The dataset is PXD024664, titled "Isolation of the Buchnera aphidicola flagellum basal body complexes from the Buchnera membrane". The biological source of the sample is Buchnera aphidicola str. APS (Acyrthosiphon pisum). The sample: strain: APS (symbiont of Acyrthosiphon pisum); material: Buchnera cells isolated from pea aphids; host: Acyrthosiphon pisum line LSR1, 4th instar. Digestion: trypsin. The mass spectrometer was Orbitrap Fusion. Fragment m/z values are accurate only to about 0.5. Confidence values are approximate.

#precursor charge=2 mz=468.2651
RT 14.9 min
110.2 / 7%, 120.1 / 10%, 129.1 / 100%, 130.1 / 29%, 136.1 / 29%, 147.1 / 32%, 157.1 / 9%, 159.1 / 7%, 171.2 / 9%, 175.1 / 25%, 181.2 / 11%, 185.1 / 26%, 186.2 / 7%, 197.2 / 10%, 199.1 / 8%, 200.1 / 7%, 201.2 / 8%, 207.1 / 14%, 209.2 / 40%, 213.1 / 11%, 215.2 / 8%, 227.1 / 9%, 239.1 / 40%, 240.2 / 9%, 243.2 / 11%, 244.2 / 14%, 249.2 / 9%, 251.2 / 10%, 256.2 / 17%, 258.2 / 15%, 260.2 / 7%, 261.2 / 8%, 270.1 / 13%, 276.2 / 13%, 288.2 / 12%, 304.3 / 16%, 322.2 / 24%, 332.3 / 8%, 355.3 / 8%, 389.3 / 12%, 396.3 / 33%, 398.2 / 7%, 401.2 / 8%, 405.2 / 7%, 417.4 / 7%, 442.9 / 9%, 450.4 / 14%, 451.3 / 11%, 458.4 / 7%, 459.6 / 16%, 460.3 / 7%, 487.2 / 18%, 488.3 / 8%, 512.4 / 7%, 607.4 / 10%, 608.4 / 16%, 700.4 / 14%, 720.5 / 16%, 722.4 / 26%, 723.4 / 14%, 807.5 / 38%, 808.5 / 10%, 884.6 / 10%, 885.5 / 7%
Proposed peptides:
#1 KSLSMLEK, 98%
Chemical formula: C40H74N10O13S | Monoisotopic mass: 934.5158 Da | Precursor mass error: -0.1 ppm | Intensity explained: 30% | Bonds covered: 6 of 7 | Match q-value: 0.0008 | Precursor neutral mass: 934.516 Da | Residues the ladder does not order: S4-M5
What each peak is: y1-H2O+ (129.1), y1+ (147.1), b2-NH3+ (199.1), y2-H2O+ (258.2), y2+ (276.2), y5++ (304.3), y3+ (389.3), b4-H2O+ (398.2), prec-H2O++ (459.6), y5+ (607.4), y6+ (720.5), y7+ (807.5), y7+ 13C (808.5)